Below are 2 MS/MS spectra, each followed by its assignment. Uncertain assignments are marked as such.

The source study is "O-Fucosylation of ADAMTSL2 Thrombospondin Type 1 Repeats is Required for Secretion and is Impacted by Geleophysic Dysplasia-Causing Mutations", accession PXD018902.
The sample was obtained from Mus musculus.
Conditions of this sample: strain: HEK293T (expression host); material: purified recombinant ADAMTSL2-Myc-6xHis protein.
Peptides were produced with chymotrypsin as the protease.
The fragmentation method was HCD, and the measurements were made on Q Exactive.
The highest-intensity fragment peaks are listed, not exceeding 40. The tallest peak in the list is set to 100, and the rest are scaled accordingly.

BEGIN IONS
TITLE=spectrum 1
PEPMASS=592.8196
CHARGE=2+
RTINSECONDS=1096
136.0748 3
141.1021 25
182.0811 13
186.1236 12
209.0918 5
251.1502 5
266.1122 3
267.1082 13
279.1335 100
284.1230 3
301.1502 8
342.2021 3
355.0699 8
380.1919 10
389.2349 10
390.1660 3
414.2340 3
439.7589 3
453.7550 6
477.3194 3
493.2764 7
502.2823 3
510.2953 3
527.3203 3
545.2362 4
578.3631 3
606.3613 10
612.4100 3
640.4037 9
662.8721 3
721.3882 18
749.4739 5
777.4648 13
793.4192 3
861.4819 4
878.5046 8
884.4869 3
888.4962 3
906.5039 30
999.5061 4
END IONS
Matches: {"K(+57.02)DLLLHEPY": "55%", "(+57.02)-KDLLLHEPY": "30%"}
Same sequence; the site is what is uncertain.
Fragment annotation (top candidate): {"y2": 279.1335, "b7": 906.5039, "internal HE": 267.1082, "y1": 182.0811, "b6": 777.4648, "internal LHE": 380.1919, "b6++": 389.2349, "b5": 640.4037, "a7": 878.5046, "b2": 301.1502, "b8-H2O++": 493.2764, "b7++": 453.7550, "internal LH": 251.1502, "y8": 999.5061, "y4": 545.2362, "internal DLL": 342.2021, "b7-H2O": 888.4962, "b2-NH3": 284.1230, "b3": 414.2340, "imm Y": 136.0748, "y7": 884.4869, "internal LLLH": 477.3194, "b4-NH3": 510.2953, "a5": 612.4100, "b4": 527.3203, "y3-H2O": 390.1660, "b8++": 502.2823}

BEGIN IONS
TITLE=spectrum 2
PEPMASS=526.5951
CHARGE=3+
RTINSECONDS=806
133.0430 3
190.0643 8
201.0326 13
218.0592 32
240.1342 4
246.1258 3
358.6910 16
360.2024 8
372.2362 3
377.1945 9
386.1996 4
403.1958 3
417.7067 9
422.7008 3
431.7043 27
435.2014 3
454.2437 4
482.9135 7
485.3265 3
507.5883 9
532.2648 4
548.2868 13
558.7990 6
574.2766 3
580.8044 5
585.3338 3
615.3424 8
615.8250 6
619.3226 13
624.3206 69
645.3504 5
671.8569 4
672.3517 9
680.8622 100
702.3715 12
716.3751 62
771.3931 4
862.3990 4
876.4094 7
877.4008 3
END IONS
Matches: {"GC(+57.02)ISRKC(+57.02)PAIREM": "99%"}
Share of listed intensity explained: 81%
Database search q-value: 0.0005
Termini: one end was not made by the enzyme
Fragment annotation: {"y11++": 680.8622, "y10++": 624.3206, "y6": 716.3751, "b2": 218.0592, "b7++": 431.7043, "y6++": 358.6910, "y4": 548.2868, "y5": 619.3226, "b6": 702.3715, "y12+++": 507.5883, "y11-NH3++": 672.3517, "a2": 190.0643, "y7": 876.4094, "y9++": 580.8044, "b7": 862.3990, "internal SRKC(+57.02)": 532.2648, "y11+++": 454.2437, "y11-H2O++": 671.8569, "imm C(cam)": 133.0430, "internal SRK": 372.2362, "b5": 574.2766, "y3": 435.2014, "b7-H2O++": 422.7008}